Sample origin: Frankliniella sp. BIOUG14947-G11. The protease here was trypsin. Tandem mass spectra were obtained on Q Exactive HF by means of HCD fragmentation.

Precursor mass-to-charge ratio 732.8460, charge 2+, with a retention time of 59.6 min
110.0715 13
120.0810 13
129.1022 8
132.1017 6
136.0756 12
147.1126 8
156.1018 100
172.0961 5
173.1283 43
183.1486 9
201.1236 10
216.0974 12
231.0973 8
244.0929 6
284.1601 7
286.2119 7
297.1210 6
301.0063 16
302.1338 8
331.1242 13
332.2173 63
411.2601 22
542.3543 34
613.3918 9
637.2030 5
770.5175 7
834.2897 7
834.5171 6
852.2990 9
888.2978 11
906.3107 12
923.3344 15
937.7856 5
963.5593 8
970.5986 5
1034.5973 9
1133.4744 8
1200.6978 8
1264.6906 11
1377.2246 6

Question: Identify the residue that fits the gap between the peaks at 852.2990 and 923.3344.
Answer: The residue mass of alanine (A) is 71.0371, which matches the gap of 71.0354.

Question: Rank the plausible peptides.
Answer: SQDYDNEAPIK[+72.0211]L
ID confidence: 90%

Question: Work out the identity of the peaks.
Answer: {"132.1017": "y1", "136.0756": "imm(Y)", "216.0974": "b2", "331.1242": "b3", "332.2173": "y2", "411.2601": "int PIK[+72.0211]", "542.3543": "y4", "613.3918": "y5", "834.2897": "b7-H2O", "852.2990": "b7", "906.3107": "b8-NH3", "923.3344": "b8", "1133.4744": "b10"}

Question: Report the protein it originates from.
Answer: Cytochrome P450 4g15 (LOC113216048, A0A6J1TL31, Frankliniella occidentalis), residues 72 to 83.

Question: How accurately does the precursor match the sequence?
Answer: Using the theoretical m/z of 732.8463, one obtains an error of -0.4 ppm.